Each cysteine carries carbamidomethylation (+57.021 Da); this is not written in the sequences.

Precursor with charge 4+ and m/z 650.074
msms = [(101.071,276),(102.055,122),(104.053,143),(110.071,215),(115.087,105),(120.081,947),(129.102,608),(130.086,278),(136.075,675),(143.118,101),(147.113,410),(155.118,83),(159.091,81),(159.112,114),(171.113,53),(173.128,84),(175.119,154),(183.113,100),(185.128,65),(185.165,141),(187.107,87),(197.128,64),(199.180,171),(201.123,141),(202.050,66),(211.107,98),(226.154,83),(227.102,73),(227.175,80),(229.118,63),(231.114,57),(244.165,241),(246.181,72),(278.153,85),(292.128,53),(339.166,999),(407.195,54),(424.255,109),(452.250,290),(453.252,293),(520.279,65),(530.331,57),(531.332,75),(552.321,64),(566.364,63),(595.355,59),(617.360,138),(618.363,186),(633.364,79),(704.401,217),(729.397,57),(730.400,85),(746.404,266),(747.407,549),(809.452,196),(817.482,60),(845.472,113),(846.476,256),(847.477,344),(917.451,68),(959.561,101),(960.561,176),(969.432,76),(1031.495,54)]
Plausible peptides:
1) IIFHENYNAGTYQNDIALIEMK: very likely, 90%
Modifications: none; Theoretical neutral mass: 2596.2632 Da; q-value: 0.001; Protein match: Complement factor I (CFI, P05156); Position in protein: 415-436; Residues whose order the peaks leave open: F3-Y7, A9-D15
Marked peaks:
- 120.081: imm(F)
- 136.075: imm(Y)
- 129.102: y1-H2O
- 147.113: y1
- 130.086: y1-NH3
- 101.071: imm(Q)
- 704.401: y6
- 110.071: imm(H)
- 199.180: a2
- 104.053: imm(M)
- 102.055: imm(E)
- 278.153: y2
- 227.175: b2
- 633.364: y5
- 917.451: b7
- 520.279: y4
- 817.482: y7
- 407.195: y3
- 1031.495: b8

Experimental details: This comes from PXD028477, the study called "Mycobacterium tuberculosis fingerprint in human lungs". The study covers Homo sapiens and Mycobacterium tuberculosis H37Rv. The sample: material: exhaled breath condensate; extract: total protein, trypsin digest. Protein cleavage by trypsin. Instrument for these spectra: Q Exactive HF-X.